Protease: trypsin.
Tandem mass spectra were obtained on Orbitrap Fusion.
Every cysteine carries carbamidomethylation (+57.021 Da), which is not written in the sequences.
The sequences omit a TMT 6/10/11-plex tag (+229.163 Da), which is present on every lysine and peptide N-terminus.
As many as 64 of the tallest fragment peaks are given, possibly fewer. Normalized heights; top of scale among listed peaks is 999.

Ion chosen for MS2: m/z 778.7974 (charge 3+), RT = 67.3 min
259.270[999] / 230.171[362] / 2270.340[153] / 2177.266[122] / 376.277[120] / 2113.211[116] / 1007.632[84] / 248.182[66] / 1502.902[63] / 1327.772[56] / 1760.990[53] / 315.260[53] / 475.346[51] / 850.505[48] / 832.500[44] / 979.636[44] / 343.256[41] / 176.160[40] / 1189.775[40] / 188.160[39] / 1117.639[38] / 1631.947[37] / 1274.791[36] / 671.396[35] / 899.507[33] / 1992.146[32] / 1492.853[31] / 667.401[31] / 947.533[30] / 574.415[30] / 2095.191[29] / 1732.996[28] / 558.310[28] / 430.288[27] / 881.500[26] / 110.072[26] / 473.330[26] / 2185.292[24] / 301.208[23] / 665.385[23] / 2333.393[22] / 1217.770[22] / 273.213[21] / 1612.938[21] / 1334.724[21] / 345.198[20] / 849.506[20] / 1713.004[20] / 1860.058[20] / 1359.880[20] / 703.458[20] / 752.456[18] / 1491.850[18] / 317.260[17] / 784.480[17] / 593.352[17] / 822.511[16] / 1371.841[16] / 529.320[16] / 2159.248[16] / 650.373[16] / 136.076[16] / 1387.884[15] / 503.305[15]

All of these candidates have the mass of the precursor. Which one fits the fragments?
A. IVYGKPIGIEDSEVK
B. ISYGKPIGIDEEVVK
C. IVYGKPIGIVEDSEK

Answer: B

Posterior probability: 0.90
Assigned peaks: 136.076 = Imm-Y, 230.171 = intact tag, 315.260 = a1+, 343.256 = b1+, 376.277 = y1+, 430.288 = b2+, 475.346 = y2+, 574.415 = y3+, 593.352 = b3+, 650.373 = b4+, 665.385 = int. SYGK, 703.458 = y4+, 832.500 = y5+, 947.533 = y6+, 979.636 = a5+, 1007.632 = b5+, 1117.639 = y8+, 1189.775 = a7+, 1217.770 = b7+, 1274.791 = b8+, 1327.772 = y10+, 1359.880 = a9+, 1387.884 = b9+, 1502.902 = b10+, 1631.947 = b11+, 1732.996 = a12+, 1760.990 = b12+, 1860.058 = b13+, 1992.146 = y14+